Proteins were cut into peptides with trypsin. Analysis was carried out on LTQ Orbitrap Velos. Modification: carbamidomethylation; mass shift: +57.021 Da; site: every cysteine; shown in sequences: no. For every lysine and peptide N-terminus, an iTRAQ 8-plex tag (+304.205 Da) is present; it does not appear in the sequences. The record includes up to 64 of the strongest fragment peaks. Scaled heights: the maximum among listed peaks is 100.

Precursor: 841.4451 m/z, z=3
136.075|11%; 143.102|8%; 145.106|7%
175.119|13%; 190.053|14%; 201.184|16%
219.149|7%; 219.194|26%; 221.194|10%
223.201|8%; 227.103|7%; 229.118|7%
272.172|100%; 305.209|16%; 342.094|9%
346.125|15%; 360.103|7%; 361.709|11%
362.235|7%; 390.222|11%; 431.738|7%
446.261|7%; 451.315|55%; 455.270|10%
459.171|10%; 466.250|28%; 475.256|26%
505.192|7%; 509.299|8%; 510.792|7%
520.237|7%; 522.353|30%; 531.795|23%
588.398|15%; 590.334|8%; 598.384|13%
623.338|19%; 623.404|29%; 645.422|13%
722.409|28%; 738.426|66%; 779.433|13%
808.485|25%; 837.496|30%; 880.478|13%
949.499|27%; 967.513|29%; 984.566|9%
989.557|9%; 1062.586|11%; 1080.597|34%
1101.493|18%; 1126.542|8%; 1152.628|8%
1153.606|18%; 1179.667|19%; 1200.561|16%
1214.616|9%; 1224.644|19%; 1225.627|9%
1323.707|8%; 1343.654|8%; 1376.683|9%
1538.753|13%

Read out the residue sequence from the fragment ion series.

The precursor at m/z 841.4451, charge 3+, has a neutral mass of 2521.313 Da.

From a start of water plus a proton (19.018), the y ions read from the C-terminal end:
y1 451.315: +432.297 = K(+304.21)
y2 522.353: +71.038 = A
y3 623.404: +101.051 = T
y4 738.426: +115.022 = D
y5 837.496: +99.070 = V
y6 984.566: +147.070 = F
y8 1214.616: +230.050 = a gap consistent with D + D
y9 1343.654: +129.038 = E
Last y ion to whole peptide (MH+): 1178.67 = an unread stretch

b ladder, read from the N-terminal end, beginning with a proton (1.007):
b1 362.235: +361.228 = G with the terminal +304.21
b2 509.299: +147.064 = F
b3 623.338: +114.039 = N
b4 722.409: +99.071 = V
b5 779.433: +57.024 = G
b6 880.478: +101.045 = T
b7 967.513: +87.035 = S
b8 1080.597: +113.084 = L/I
b9 1179.667: +99.070 = V
b ion 1538.753: +359.086 = an unread stretch

Together the steps give GFNVGTSLVE[230.050]FVDTAK, with each open stretch written as its mass. L stands for leucine or isoleucine, which have the same mass.

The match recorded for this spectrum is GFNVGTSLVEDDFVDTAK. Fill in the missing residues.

230.050: DD, 230.054 by calculation
Its calculated mass is 2521.316 Da, and the precursor gives 2521.313.

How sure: 0.99
Matched peaks: internal-VE at 229.118, tag ion at 305.209, internal-EDD-18 at 342.094, internal-EDD at 360.103, b1 at 362.235, y1 at 451.315, internal-VEDD at 459.171, b2 at 509.299, y2 at 522.353, b3 at 623.338, y3 at 623.404, b4 at 722.409, y4 at 738.426, b5 at 779.433, y5 at 837.496, b6 at 880.478, b7-18 at 949.499, b7 at 967.513, y6 at 984.566, b8-18 at 1062.586, b8 at 1080.597, b9 at 1179.667, y8 at 1214.616, y9 at 1343.654, b12 at 1538.753